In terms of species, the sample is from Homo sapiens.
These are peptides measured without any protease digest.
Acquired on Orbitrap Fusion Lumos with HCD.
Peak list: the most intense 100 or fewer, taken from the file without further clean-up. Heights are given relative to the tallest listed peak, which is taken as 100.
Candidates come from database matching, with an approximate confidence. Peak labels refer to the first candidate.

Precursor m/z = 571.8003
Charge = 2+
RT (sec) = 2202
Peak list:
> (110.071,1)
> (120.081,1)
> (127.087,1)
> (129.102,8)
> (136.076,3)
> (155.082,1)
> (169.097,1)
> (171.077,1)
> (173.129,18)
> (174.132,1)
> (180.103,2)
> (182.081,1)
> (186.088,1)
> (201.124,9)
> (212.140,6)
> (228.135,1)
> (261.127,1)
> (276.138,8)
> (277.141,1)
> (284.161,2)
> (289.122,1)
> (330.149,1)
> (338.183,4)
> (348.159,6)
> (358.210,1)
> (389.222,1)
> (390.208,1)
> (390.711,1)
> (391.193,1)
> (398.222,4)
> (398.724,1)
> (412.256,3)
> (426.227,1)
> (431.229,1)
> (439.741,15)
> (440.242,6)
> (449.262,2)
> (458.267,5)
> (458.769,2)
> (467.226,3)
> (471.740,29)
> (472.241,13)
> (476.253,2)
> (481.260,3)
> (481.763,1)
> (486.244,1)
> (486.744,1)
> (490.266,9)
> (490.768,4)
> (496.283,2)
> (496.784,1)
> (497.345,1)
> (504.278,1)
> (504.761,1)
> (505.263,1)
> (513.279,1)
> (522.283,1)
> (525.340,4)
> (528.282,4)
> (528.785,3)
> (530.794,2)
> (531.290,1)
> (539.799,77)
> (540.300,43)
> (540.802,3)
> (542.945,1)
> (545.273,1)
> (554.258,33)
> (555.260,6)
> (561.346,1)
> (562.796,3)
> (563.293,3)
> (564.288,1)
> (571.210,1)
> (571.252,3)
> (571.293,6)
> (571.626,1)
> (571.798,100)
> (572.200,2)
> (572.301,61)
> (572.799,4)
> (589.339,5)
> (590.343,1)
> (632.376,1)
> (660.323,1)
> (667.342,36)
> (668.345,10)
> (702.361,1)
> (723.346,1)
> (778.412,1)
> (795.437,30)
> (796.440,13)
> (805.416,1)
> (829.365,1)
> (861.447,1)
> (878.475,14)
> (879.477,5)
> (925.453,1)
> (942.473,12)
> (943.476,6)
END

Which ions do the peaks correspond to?
182.081 y(1) +Y, 338.183 y(2) +R, 467.226 y(3) +E, 554.258 y(4) +S, 667.342 y(5) +I, 795.437 y(6) +K, 398.222 y(6)^2, 942.473 y(7) +M[Oxidation], 471.740 y(7)^2, 528.282 y(8)^2 +L, 201.124 b(2) +SL, 348.159 b(3) +M[Oxidation], 476.253 b(4) +K, 589.339 b(5) +I, 805.416 b(7) +SE, 481.260 b(8)^2 +R, 778.412 y(6)-NH3, 878.475 y(7)-CH4SO, 925.453 y(7)-NH3, 439.741 y(7)-CH4SO^2, 496.283 y(8)-CH4SO^2, 284.161 b(3)-CH4SO, 330.149 b(3)-H2O, 412.256 b(4)-CH4SO, 525.340 b(5)-CH4SO, 173.129 a(2), 561.346 a(5), 539.799 p-CH4SO^2, 562.796 p-H2O^2, 571.798 p^2, 261.127 LM[Oxidation] internal, 276.138 M[Oxidation]K internal, 389.222 LM[Oxidation]K internal, 136.076 Imm-Y, 174.132 a(2) 13C, 277.141 M[Oxidation]K internal 13C, 398.724 y(6)^2 13C, 440.242 y(7)-CH4SO^2 13C, 472.241 y(7)^2 13C, 481.763 b(8)^2 13C, 496.784 y(8)-CH4SO^2 13C, 528.785 y(8)^2 13C, 540.300 p-CH4SO^2 13C, 540.802 p-CH4SO^2 13C2, 555.260 y(4) 13C, 563.293 p-H2O^2 13C, 572.301 p^2 13C, 572.799 p^2 13C2, 590.343 b(5) 13C, 668.345 y(5) 13C, 796.440 y(6) 13C, 879.477 y(7)-CH4SO 13C, 943.476 y(7) 13C

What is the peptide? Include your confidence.
SLM[Oxidation]KISERY
Chance of being right: 99%